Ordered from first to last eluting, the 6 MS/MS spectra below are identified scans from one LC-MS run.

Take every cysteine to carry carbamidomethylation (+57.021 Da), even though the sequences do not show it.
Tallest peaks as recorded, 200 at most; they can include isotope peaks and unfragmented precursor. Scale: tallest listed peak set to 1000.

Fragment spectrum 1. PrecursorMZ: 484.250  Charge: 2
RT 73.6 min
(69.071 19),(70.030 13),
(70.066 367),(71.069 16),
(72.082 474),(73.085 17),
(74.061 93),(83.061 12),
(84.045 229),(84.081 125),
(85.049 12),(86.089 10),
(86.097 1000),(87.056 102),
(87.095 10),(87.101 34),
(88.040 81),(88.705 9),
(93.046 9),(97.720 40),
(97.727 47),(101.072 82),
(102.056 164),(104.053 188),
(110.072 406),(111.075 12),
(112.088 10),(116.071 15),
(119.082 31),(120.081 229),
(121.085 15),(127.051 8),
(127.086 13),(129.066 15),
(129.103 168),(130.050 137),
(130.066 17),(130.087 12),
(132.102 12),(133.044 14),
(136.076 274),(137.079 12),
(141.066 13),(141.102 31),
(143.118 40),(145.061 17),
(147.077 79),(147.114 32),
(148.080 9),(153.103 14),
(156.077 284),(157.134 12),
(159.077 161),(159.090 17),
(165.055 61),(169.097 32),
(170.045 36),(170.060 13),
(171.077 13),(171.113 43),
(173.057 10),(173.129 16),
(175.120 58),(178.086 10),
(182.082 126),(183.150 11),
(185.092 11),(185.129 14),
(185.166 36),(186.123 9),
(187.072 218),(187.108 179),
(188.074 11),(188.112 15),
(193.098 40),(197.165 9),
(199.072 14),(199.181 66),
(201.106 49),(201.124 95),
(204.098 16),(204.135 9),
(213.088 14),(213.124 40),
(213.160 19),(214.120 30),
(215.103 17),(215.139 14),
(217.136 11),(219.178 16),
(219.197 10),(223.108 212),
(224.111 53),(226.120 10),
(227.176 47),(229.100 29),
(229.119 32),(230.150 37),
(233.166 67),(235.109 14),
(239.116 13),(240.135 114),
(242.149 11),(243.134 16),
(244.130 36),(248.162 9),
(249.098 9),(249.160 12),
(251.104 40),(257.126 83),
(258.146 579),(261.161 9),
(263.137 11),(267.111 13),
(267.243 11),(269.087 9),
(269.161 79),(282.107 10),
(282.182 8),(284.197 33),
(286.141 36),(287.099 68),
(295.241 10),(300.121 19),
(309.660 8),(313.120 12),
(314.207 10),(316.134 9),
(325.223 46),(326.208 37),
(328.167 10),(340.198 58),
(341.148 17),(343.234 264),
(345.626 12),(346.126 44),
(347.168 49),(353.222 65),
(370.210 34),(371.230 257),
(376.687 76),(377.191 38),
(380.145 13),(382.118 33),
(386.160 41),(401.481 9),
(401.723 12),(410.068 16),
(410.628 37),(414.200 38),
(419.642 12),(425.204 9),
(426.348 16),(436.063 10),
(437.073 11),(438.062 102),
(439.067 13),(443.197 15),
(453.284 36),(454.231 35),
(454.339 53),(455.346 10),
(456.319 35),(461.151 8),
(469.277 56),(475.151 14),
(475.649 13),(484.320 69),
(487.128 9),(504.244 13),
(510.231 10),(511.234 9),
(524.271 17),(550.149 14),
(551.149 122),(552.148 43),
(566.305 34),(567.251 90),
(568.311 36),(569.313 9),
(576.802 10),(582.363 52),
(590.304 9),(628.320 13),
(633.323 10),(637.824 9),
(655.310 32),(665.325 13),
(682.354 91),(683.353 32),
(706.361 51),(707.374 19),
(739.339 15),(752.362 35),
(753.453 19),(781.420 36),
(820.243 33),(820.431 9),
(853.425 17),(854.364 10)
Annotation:
- 156.08: y1
- 269.16: y2
- 340.20: y3
- 453.28: y4
- 568.31: y5
- 682.35: y6
- 781.42: y7
- 187.07: b2
- 286.14: b3
- 665.33: y6-17
- 88.04: a1
- 159.08: a2
- 258.15: a3
- 414.20: internal NDLA
- 72.08: immonium V
- 86.10: immonium L/I
- 87.06: immonium N
- 110.07: immonium H
- 73.09: immonium V 13C
- 87.10: immonium L/I 13C
- 111.08: immonium H 13C
- 188.07: b2 13C
- 569.31: y5 13C
- 683.35: y6 13C
Sequence: DAVNDLALH (90%)
Elemental formula: C41H66N12O15
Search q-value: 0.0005
Taxon: Nematostella vectensis
Neutral mass: 966.485 Da

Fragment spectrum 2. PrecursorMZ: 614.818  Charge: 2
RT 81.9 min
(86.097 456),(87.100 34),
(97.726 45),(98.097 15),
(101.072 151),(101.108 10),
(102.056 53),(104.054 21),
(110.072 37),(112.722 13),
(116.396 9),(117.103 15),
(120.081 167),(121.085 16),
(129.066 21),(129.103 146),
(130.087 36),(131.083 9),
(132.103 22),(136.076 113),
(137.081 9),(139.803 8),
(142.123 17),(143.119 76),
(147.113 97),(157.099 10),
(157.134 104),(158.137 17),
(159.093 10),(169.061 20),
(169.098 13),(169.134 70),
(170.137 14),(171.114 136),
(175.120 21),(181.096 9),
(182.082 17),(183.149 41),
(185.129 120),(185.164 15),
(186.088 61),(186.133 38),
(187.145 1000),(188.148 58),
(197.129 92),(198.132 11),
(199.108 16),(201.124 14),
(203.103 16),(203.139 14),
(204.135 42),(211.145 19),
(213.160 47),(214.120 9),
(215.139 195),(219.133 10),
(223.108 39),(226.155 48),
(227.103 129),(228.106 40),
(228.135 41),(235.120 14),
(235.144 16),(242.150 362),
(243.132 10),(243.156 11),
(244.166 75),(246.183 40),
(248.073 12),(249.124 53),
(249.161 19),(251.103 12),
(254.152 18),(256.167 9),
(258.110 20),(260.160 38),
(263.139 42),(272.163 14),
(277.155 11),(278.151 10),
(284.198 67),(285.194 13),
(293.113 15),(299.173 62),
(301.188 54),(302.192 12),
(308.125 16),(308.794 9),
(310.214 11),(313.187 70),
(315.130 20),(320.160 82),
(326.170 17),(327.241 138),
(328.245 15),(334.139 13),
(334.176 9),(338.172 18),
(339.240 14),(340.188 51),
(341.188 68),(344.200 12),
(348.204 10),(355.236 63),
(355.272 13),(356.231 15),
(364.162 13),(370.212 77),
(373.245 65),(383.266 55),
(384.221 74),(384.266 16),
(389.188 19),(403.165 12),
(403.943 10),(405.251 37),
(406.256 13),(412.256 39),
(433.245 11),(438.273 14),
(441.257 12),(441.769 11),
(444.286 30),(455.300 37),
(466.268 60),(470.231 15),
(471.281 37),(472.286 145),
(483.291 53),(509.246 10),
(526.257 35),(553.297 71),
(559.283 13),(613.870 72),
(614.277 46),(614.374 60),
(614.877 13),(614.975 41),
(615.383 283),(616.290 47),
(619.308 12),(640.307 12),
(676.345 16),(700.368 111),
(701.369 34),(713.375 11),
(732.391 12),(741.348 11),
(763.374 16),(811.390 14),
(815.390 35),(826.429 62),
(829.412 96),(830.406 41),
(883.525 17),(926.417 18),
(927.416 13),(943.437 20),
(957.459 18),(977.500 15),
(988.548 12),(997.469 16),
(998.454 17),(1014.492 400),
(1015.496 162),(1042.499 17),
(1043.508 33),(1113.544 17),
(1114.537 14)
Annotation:
- 147.11: y1
- 246.18: y2
- 466.27: y4
- 553.30: y5
- 277.16: y5^2+
- 700.37: y6
- 829.41: y7
- 1014.49: y9
- 215.14: b2
- 272.16: b3
- 129.10: y1-18
- 130.09: y1-17
- 470.23: y8-18^2+
- 997.47: y9-17
- 197.13: b2-18
- 254.15: b3-18
- 187.15: a2
- 244.17: a3
- 143.12: internal LG-28
- 171.11: internal LG
- 186.09: internal GQ
- 235.14: internal YV-28
- 258.11: internal QE
- 263.14: internal YV
- 299.17: internal LGQ
- 308.13: internal SGY
- 315.13: internal GQE
- 320.16: internal GYV
- 86.10: immonium L/I
- 101.07: immonium Q
- 101.11: immonium K
- 102.06: immonium E
- 120.08: immonium F
- 136.08: immonium Y
- 87.10: immonium L/I 13C
- 121.09: immonium F 13C
- 137.08: immonium Y 13C
- 188.15: a2 13C
- 198.13: b2-18 13C
- 701.37: y6 13C
- 1015.50: y9 13C
Sequence: TLGQEFSGYVK (99%)
Elemental formula: C56H85N13O18
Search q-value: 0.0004
Neutral mass: 1227.621 Da

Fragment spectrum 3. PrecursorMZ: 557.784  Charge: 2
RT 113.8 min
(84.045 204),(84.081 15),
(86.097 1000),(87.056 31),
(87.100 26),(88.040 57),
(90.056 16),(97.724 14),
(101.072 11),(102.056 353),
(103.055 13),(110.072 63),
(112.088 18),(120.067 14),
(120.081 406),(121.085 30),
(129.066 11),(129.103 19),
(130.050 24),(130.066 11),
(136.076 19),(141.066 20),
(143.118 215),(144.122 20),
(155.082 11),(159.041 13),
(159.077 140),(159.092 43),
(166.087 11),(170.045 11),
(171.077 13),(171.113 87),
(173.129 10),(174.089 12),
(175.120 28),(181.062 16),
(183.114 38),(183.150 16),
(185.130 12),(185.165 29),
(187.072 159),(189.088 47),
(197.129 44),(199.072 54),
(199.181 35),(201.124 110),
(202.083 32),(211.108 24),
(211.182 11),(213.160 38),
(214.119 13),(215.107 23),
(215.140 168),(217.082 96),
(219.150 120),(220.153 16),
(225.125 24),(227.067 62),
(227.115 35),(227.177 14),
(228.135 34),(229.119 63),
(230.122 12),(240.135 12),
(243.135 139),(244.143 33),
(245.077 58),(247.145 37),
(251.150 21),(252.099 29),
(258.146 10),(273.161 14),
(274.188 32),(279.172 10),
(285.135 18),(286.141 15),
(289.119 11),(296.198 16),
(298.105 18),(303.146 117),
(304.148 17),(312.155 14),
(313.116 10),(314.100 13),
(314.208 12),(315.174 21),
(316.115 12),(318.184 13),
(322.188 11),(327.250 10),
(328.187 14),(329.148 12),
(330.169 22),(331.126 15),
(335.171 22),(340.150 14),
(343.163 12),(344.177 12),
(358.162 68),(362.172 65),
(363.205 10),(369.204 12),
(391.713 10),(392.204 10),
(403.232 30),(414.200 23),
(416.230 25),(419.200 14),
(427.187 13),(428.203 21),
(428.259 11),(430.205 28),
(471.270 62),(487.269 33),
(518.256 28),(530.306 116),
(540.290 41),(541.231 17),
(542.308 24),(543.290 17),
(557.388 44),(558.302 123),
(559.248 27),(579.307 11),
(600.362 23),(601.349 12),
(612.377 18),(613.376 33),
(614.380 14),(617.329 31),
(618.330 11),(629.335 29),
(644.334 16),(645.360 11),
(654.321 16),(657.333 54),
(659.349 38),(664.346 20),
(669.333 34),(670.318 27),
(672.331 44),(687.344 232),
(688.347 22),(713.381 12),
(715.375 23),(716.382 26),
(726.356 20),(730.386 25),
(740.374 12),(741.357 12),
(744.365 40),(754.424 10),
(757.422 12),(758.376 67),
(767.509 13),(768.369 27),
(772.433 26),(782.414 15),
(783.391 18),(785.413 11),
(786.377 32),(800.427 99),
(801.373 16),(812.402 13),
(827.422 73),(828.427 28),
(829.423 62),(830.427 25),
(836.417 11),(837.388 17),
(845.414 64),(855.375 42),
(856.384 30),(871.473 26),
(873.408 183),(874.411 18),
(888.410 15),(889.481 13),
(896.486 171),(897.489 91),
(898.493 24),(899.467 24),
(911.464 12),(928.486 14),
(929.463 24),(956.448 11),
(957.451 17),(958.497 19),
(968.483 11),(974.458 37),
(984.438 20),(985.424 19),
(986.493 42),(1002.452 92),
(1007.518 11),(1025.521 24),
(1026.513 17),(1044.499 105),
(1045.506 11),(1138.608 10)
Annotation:
- 166.09: y1
- 303.15: y2
- 416.23: y3
- 487.27: y4
- 715.38: y6
- 829.42: y7
- 928.49: y8
- 187.07: b2
- 285.14: y2-18
- 911.46: y8-17
- 88.04: a1
- 159.08: a2
- 258.15: a3
- 322.19: internal ALH
- 329.15: internal VND
- 343.16: internal NDL
- 414.20: internal NDLA
- 86.10: immonium L/I
- 87.06: immonium N
- 110.07: immonium H
- 120.08: immonium F
- 87.10: immonium L/I 13C
- 121.09: immonium F 13C
- 304.15: y2 13C
- 830.43: y7 13C
Sequence: DAVNDLALHF (85%)
Elemental formula: C50H75N13O16
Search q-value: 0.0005
Taxon: Nematostella vectensis
Neutral mass: 1113.553 Da

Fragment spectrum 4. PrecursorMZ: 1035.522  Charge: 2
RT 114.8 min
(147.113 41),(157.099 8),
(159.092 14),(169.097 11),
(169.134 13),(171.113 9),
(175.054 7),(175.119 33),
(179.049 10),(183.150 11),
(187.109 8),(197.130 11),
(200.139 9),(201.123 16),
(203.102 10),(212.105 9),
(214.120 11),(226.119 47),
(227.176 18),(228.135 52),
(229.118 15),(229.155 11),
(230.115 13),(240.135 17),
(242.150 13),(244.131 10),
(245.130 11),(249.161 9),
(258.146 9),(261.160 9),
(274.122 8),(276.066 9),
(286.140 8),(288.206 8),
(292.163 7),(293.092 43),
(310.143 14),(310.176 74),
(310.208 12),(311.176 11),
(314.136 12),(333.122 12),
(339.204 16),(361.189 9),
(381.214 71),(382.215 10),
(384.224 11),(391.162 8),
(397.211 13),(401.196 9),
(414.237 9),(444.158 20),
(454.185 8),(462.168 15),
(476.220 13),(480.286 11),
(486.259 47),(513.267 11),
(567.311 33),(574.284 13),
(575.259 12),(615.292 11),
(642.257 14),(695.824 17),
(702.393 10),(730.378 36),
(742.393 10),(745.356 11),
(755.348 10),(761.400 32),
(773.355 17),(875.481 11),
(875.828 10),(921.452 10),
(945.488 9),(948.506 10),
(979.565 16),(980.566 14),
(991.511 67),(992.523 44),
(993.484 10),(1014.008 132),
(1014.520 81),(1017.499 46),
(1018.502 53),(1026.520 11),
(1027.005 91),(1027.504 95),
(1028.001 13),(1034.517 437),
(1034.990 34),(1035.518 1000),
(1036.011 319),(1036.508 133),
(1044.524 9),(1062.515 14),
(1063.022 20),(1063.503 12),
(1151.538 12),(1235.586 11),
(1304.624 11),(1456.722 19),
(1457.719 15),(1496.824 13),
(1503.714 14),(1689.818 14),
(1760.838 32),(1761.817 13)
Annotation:
- 147.11: y1
- 310.18: y2
- 381.21: y3
- 480.29: y4
- 567.31: y5
- 948.51: y17^2+
- 175.05: b1
- 333.12: b3
- 462.17: b4
- 575.26: b5
- 695.82: b12^2+
- 1503.71: b13
- 1689.82: b15
- 1760.84: b16
- 444.16: b4-18
- 1026.52: precursor-18^2+
- 1027.01: precursor-17^2+
- 1035.52: precursor^2+
- 240.14: internal SVA-18
- 258.15: internal SVA
- 382.22: y3 13C
- 1027.50: precursor-17^2+ 13C
- 1028.00: precursor-17^2+ 13C2
- 1036.01: precursor^2+ 13C
- 1036.51: precursor^2+ 13C2
Sequence: [Carbamyl]-MGTELSTEDRNLLSVAYK (85%)
Elemental formula: C87H144N24O32S
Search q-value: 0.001
Taxon: Nematostella vectensis
Neutral mass: 2069.029 Da

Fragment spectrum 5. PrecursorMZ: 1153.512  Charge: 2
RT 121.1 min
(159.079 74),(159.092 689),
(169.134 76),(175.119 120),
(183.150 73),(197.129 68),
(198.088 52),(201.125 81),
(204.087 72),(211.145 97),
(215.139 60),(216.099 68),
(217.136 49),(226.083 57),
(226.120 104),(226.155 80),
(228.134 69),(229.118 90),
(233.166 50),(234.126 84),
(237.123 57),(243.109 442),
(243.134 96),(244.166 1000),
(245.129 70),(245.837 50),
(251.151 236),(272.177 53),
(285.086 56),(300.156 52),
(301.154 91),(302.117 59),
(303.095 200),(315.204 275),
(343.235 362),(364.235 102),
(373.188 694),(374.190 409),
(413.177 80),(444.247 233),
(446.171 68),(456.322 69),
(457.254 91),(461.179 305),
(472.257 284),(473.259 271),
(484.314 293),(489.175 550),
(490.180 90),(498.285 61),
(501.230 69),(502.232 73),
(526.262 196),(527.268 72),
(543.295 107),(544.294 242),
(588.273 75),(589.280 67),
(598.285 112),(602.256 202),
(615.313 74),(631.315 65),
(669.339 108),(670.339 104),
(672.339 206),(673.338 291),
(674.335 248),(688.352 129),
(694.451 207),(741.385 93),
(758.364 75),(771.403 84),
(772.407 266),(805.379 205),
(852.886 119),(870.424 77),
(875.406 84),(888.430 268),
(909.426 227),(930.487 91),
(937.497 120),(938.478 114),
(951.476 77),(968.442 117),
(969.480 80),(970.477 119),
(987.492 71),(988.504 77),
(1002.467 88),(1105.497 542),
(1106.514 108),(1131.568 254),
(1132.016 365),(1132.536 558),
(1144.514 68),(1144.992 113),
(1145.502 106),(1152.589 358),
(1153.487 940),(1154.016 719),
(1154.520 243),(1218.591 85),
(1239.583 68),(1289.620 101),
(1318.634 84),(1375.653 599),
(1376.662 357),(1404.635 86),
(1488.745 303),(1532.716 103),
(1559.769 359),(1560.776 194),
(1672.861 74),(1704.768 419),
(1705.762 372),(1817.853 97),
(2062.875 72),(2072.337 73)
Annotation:
- 244.17: y2
- 315.20: y3
- 444.25: y4
- 805.38: y7
- 968.44: y8
- 1105.50: y9
- 1218.59: y10
- 1289.62: y11
- 1404.64: y12
- 1532.72: y13
- 1704.77: y15
- 852.89: y15^2+
- 1817.85: y16
- 909.43: y16^2+
- 1002.47: y17^2+
- 303.10: b3
- 489.18: b4
- 602.26: b5
- 2062.88: b18
- 226.16: y2-18
- 285.09: b3-18
- 461.18: a4
- 1144.51: precursor-18^2+
- 1144.99: precursor-17^2+
- 300.16: internal DAI
- 502.23: internal SDWL
- 159.09: immonium W
- 490.18: b4 13C
- 1145.50: precursor-17^2+ 13C
- 1705.76: y15 13C
Sequence: [Carbamyl]-GSDWLGDQDAIHYMTEEAPK (90%)
Elemental formula: C99H144N26O36S
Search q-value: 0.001
Taxon: Nematostella vectensis
Neutral mass: 2305.009 Da

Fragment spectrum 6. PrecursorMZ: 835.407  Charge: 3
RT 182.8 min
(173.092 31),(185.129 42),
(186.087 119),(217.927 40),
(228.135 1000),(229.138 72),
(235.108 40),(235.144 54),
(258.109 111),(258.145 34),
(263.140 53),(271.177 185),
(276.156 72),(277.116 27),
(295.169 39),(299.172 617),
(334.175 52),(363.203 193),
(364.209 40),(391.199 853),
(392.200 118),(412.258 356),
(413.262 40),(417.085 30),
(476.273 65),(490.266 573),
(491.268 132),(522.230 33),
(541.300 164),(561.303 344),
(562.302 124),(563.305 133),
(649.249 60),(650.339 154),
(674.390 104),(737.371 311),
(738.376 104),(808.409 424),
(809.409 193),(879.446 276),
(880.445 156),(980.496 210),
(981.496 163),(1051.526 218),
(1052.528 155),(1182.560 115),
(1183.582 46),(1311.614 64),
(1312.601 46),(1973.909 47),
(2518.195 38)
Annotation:
- 276.16: y2
- 476.27: y4
- 563.31: y5
- 650.34: y6
- 1182.56: y12
- 1311.61: y13
- 228.14: b2
- 391.20: b3
- 490.27: b4
- 561.30: b5
- 674.39: b6
- 258.15: y2-18
- 363.20: a3
- 173.09: internal AT
- 185.13: internal AL
- 235.11: internal AY
- 235.14: internal YV-28
- 258.11: internal EQ
- 263.14: internal YV
- 334.18: internal AYV
- 229.14: b2 13C
- 364.21: a3 13C
- 392.20: b3 13C
- 491.27: b4 13C
- 562.30: b5 13C
Sequence: [Carbamyl]-LAYVALDFEQEM[Oxidation]ATAAASSSLEK (90%)
Elemental formula: C108H170N26O40S
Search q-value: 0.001
Taxon: Nematostella vectensis
Neutral mass: 2503.199 Da

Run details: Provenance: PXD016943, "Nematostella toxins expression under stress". In terms of species, the sample is from Nematostella vectensis. Sample details: material: whole polyps (3 females pooled); strain: North Carolina population; treatment: control (20 °C, normal conditions). For digestion, trypsin was used. These are HCD spectra acquired on Q Exactive.